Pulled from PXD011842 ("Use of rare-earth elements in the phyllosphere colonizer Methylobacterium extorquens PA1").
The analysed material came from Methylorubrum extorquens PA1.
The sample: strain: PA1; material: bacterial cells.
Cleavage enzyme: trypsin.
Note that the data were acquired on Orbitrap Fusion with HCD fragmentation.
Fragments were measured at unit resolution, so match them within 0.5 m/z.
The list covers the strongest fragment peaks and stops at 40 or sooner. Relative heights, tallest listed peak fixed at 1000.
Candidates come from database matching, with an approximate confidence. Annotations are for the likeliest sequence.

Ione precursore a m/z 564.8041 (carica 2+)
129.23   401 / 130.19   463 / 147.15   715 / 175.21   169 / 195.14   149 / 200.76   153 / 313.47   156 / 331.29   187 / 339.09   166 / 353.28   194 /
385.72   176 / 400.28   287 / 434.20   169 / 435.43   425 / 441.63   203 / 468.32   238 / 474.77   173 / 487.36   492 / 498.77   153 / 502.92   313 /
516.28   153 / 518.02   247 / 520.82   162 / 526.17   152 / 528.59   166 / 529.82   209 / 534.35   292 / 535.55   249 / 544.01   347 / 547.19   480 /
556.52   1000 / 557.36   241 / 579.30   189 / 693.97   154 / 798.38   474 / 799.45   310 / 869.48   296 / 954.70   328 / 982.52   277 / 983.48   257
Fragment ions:
147.15 y1
331.29 y3
798.38 b8
869.48 b9
435.43 b9++
982.52 b10
129.23 a1
799.45 b8 isotope
Match: RGGSEPVDAIK (confidence 99%)
Modified residues: none
Elemental formula: C47H81N15O17
Calculated monoisotopic mass: 1127.5935 Da
Precursor mass error: +0.1 ppm
Precursor neutral mass: 1127.594 Da